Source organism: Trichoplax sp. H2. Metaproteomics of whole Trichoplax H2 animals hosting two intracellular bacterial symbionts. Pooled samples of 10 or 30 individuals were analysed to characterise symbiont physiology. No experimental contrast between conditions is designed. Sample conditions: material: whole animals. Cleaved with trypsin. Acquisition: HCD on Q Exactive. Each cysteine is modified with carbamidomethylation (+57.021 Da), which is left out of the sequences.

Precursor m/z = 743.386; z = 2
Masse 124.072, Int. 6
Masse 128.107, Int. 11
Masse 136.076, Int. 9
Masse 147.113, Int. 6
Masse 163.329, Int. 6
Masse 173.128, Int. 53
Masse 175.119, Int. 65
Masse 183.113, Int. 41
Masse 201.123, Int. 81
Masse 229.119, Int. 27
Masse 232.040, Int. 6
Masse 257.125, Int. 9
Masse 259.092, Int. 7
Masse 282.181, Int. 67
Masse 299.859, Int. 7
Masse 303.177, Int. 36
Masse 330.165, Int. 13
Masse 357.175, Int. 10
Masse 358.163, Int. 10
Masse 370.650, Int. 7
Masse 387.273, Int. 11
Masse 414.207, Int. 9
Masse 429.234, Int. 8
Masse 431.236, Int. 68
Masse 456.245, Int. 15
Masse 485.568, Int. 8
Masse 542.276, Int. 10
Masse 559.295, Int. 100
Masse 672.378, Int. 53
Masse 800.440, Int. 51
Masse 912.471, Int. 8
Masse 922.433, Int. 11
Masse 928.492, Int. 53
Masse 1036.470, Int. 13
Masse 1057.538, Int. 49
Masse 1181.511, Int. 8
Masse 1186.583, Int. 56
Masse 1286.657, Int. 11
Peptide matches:
1) VTVEEQQLQQQR | 99%
Modifications: none
Formula: C61H104N20O23
Theoretical neutral mass: 1484.7583 Da
Share of listed intensity explained: 84%
Backbone bonds with an ion: 10 of 11
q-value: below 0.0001
Protein match: Mitochondrial import receptor subunit TOM22 homolog (TRIADDRAFT_53049, B3RN60)
Position in protein: 91-102
Observed mass: 1484.757 Da
Fragment assignments: 173.128 (a2), 175.119 (y1), 183.113 (b2-H2O), 201.123 (b2), 229.119 (internal-VE), 257.125 (internal-QQ), 259.092 (internal-EE), 282.181 (b3-H2O), 303.177 (y2), 330.165 (internal-TVE), 358.163 (internal-VEE), 414.207 (y3-NH3), 429.234 (b4), 431.236 (y3), 559.295 (y4), 672.378 (y5), 800.440 (y6), 928.492 (y7), 1057.538 (y8), 1186.583 (y9)